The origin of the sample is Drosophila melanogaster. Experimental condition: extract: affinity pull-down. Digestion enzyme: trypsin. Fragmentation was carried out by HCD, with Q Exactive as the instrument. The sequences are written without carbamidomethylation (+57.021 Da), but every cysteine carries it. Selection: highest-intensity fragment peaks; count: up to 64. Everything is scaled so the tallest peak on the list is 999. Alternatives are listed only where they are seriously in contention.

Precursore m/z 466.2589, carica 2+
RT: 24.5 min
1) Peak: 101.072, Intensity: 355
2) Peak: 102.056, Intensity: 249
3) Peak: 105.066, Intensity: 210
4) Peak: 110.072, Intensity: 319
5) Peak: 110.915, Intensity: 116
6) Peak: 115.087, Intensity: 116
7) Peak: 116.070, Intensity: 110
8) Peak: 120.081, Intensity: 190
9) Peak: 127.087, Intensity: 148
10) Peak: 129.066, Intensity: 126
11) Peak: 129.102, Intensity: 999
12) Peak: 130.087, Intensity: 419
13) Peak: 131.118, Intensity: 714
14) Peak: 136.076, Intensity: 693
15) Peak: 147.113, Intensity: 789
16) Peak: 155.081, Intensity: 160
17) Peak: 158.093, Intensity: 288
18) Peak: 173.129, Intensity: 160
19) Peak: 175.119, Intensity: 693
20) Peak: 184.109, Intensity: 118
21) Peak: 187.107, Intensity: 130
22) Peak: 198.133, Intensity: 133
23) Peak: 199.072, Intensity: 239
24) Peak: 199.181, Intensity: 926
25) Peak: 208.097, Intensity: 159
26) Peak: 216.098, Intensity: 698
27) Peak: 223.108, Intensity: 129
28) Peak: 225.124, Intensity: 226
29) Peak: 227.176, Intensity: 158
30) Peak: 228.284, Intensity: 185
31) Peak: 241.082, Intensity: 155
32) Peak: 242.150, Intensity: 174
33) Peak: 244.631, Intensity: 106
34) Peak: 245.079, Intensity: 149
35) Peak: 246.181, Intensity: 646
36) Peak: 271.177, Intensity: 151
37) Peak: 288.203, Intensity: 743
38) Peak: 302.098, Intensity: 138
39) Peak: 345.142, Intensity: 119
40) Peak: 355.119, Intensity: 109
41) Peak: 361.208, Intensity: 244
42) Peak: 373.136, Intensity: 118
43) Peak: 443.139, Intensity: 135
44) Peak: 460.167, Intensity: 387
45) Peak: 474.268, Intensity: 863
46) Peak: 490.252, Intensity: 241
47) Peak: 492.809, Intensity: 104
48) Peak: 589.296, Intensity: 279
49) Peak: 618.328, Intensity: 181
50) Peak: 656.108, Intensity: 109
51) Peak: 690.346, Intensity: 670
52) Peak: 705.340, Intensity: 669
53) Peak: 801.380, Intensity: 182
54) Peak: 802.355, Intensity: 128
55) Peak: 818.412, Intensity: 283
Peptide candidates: {"ILSQEDVK": "99%"}
Molecular formula: C40H70N10O15
Monoisotopic mass: 930.5022 Da
Cleavages seen: 6 of 7
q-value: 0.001
Taxon: Drosophila melanogaster
Measured neutral mass: 930.503 Da
Residues whose order the peaks leave open: S3-Q4
Matched peaks:
1) Peak: 101.072, Intensity: 355 imm(Q)
2) Peak: 102.056, Intensity: 249 imm(E)
3) Peak: 105.066, Intensity: 210 unassigned
4) Peak: 110.072, Intensity: 319 unassigned
5) Peak: 110.915, Intensity: 116 unassigned
6) Peak: 115.087, Intensity: 116 unassigned
7) Peak: 116.070, Intensity: 110 unassigned
8) Peak: 120.081, Intensity: 190 unassigned
9) Peak: 127.087, Intensity: 148 unassigned
10) Peak: 129.066, Intensity: 126 unassigned
11) Peak: 129.102, Intensity: 999 y1-H2O
12) Peak: 130.087, Intensity: 419 y1-NH3
13) Peak: 131.118, Intensity: 714 unassigned
14) Peak: 136.076, Intensity: 693 unassigned
15) Peak: 147.113, Intensity: 789 y1
16) Peak: 155.081, Intensity: 160 unassigned
17) Peak: 158.093, Intensity: 288 unassigned
18) Peak: 173.129, Intensity: 160 unassigned
19) Peak: 175.119, Intensity: 693 unassigned
20) Peak: 184.109, Intensity: 118 unassigned
21) Peak: 187.107, Intensity: 130 unassigned
22) Peak: 198.133, Intensity: 133 unassigned
23) Peak: 199.072, Intensity: 239 unassigned
24) Peak: 199.181, Intensity: 926 a2
25) Peak: 208.097, Intensity: 159 unassigned
26) Peak: 216.098, Intensity: 698 unassigned
27) Peak: 223.108, Intensity: 129 unassigned
28) Peak: 225.124, Intensity: 226 unassigned
29) Peak: 227.176, Intensity: 158 b2
30) Peak: 228.284, Intensity: 185 unassigned
31) Peak: 241.082, Intensity: 155 unassigned
32) Peak: 242.150, Intensity: 174 unassigned
33) Peak: 244.631, Intensity: 106 unassigned
34) Peak: 245.079, Intensity: 149 unassigned
35) Peak: 246.181, Intensity: 646 y2
36) Peak: 271.177, Intensity: 151 unassigned
37) Peak: 288.203, Intensity: 743 unassigned
38) Peak: 302.098, Intensity: 138 unassigned
39) Peak: 345.142, Intensity: 119 internal-SQE
40) Peak: 355.119, Intensity: 109 unassigned
41) Peak: 361.208, Intensity: 244 y3
42) Peak: 373.136, Intensity: 118 internal-QED
43) Peak: 443.139, Intensity: 135 unassigned
44) Peak: 460.167, Intensity: 387 internal-SQED
45) Peak: 474.268, Intensity: 863 unassigned
46) Peak: 490.252, Intensity: 241 y4
47) Peak: 492.809, Intensity: 104 unassigned
48) Peak: 589.296, Intensity: 279 unassigned
49) Peak: 618.328, Intensity: 181 unassigned
50) Peak: 656.108, Intensity: 109 unassigned
51) Peak: 690.346, Intensity: 670 unassigned
52) Peak: 705.340, Intensity: 669 y6
53) Peak: 801.380, Intensity: 182 unassigned
54) Peak: 802.355, Intensity: 128 unassigned
55) Peak: 818.412, Intensity: 283 y7